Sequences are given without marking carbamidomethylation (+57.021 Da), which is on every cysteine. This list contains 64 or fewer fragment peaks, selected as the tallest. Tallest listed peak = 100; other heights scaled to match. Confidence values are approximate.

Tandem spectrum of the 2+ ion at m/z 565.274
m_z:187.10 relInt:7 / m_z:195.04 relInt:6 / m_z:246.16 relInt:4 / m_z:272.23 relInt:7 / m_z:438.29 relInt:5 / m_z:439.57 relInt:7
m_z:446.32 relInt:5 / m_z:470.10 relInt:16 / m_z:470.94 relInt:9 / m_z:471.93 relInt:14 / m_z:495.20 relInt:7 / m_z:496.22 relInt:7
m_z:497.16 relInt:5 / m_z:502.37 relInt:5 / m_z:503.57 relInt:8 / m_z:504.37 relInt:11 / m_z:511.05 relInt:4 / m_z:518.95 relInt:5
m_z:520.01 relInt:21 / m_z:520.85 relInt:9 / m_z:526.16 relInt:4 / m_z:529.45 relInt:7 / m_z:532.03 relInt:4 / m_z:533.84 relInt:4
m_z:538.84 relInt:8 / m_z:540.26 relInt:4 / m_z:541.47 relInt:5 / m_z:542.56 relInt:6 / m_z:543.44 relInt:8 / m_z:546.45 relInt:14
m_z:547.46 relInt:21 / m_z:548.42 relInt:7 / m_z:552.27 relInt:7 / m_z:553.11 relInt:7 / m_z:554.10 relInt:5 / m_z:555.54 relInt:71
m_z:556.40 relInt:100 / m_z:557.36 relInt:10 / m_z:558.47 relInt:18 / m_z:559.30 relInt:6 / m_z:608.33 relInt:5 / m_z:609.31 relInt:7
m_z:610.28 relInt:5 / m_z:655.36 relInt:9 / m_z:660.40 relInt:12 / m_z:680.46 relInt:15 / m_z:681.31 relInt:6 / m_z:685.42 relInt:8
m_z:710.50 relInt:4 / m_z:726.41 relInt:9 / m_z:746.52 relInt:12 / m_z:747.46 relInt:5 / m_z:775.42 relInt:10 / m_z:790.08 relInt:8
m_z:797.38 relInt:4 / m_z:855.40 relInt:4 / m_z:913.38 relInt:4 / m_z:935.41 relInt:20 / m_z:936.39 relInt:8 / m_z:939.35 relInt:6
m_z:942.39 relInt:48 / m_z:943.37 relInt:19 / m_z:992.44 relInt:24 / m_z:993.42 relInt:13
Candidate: HGCDTIIASR
Match probability: 99%
Alternatives: none
PTMs: only the fixed ones | Chemical formula: C45H76N16O16S | Bonds covered: 6 of 9 | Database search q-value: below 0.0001 | Protein match: Peroxisomal 2,4-dienoyl-CoA reductase [(3E)-enoyl-CoA-producing] (A0A8W8KJ19) | Residues the ladder does not order: T5-I6, A8-R10
Ions assigned: {"556.40": "prec-H2O^2", "992.44": "y9", "935.41": "y8", "470.10": "b4", "993.42": "y9+i", "660.40": "y6", "775.42": "y7", "936.39": "y8+i", "553.11": "b5-H2O", "195.04": "b2", "446.32": "y4", "797.38": "b7"}

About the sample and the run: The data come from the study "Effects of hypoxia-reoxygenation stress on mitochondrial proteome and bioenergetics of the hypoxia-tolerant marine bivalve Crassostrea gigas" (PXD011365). In terms of species, the sample is from Magallana gigas. The protease here was trypsin. The fragment scans are low resolution (about ±0.5 m/z).